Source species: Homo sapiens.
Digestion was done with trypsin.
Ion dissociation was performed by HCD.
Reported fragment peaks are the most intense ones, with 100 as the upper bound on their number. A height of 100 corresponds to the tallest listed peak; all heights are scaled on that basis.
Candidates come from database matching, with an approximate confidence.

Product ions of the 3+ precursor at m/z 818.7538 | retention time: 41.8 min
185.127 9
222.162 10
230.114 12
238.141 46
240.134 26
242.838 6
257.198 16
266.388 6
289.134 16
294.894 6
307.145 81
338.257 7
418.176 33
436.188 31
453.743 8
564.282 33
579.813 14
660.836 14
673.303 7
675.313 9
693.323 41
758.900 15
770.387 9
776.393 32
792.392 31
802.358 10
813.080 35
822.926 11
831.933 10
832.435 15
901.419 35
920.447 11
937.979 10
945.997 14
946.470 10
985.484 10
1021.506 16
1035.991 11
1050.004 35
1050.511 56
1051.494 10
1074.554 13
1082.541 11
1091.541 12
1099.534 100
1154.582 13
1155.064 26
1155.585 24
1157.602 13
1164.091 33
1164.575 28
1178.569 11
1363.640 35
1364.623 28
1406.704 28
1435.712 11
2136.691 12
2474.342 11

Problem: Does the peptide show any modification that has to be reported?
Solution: Yes; carbamidomethylation on C18.

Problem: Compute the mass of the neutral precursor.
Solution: The m/z less the proton mass (1.00728), all multiplied by 3, is 2453.240 Da.

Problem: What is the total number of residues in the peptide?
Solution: Residue count: 19.

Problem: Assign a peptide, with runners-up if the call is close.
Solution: KKVENTRWDYLTQVEKEC(cam)K
Posterior probability: 0.99
Also possible: none close

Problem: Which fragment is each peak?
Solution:
230.114 → internal TQ
257.198 → b2
289.134 → y2-H2O
307.145 → y2
338.257 → b3-H2O
418.176 → y3-H2O
436.188 → y3
564.282 → y4
660.836 → b10++
675.313 → y5-H2O
693.323 → y5
758.900 → b12-H2O++
792.392 → y6
813.080 → precursor-NH3+++
822.926 → b13-H2O++
831.933 → b13++
832.435 → b13++ isotope
920.447 → y7
945.997 → b15++
985.484 → y15++
1021.506 → y8
1050.004 → y16++
1050.511 → y16++ isotope
1074.554 → b17++
1099.534 → y17++
1154.582 → b18++
1155.064 → y18-NH3++
1157.602 → b9

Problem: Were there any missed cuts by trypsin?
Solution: The chain stayed uncut after K1, K2, R7 and K16, which makes 4.